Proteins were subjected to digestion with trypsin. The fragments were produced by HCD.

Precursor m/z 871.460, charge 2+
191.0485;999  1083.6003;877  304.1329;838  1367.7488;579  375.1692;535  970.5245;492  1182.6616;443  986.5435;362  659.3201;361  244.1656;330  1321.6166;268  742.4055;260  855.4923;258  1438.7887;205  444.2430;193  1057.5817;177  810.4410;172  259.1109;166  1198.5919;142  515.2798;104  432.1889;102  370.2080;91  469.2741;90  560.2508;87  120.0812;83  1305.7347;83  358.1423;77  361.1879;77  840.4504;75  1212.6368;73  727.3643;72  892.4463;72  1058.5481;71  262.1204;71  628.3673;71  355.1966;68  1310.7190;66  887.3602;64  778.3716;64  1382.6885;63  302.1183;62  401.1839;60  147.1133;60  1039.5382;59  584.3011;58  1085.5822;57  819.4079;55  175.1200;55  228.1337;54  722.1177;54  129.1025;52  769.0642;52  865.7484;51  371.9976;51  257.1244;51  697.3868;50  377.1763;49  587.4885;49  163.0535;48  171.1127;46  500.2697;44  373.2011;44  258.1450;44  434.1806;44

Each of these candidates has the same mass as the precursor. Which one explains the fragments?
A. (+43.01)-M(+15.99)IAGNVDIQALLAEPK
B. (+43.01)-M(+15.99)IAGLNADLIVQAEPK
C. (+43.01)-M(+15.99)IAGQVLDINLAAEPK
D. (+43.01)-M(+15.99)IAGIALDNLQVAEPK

(+43.01)-M(+15.99)IAGQVLDINLAAEPK, choice C. Number of matched b and y ions: 11 for A, 13 for B, 20 for C and 11 for D.

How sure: 99%
Fragment assignments:
147.1133,y1 +K
244.1656,y2 +P
373.2011,y3 +E
444.2430,y4 +A
515.2798,y5 +A
628.3673,y6 +L
742.4055,y7 +N
855.4923,y8 +I
970.5245,y9 +D
1083.6003,y10 +L
1182.6616,y11 +V
1310.7190,y12 +Q
1367.7488,y13 +G
1438.7887,y14 +A
191.0485,b1 +(+43.01)-M(+15.99)
304.1329,b2 +I
375.1692,b3 +A
432.1889,b4 +G
560.2508,b5 +Q
659.3201,b6 +V
129.1025,y1-H2O
355.1966,y3-H2O
163.0535,a1
228.1337,internal QV
257.1244,internal AGQ
370.2080,internal IAGQ